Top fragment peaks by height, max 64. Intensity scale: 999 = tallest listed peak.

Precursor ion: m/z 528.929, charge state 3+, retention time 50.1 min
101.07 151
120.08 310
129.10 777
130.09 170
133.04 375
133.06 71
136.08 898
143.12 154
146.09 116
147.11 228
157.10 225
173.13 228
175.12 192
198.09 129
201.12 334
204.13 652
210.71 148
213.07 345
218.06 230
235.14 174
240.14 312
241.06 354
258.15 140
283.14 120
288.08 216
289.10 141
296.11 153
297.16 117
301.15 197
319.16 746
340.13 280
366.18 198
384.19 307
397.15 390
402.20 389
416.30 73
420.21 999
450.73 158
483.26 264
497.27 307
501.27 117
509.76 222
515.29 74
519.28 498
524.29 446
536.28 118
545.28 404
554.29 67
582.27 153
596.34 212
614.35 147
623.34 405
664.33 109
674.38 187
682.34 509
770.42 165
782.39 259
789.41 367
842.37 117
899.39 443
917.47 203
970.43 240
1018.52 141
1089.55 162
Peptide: C[+39.9949]PVGVATQDEELRK
P(correct): 75%
Neutral mass: 1583.765 Da
Peak labels: 101.07 imm(Q); 129.10 y1-H2O; 130.09 y1-NH3; 147.11 y1; 213.07 a2; 241.06 b2; 283.14 int. ATQ-H2O; 301.15 int. ATQ; 340.13 b3; 397.15 b4; 416.30 y3; 450.73 y7-NH3++; 509.76 y8++; 536.28 y9-H2O++; 545.28 y9++; 674.38 y5; 789.41 y6; 917.47 y7; 1018.52 y8; 1089.55 y9

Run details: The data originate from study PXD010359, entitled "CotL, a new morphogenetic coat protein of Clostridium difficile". Species of origin: Clostridioides difficile 630. Recorded for this sample: strain: 630; material: spores; extract: total spore proteins, urea 8 M. Digestion was done with trypsin. Instrument used: Q Exactive HF. Fragmentation used: HCD.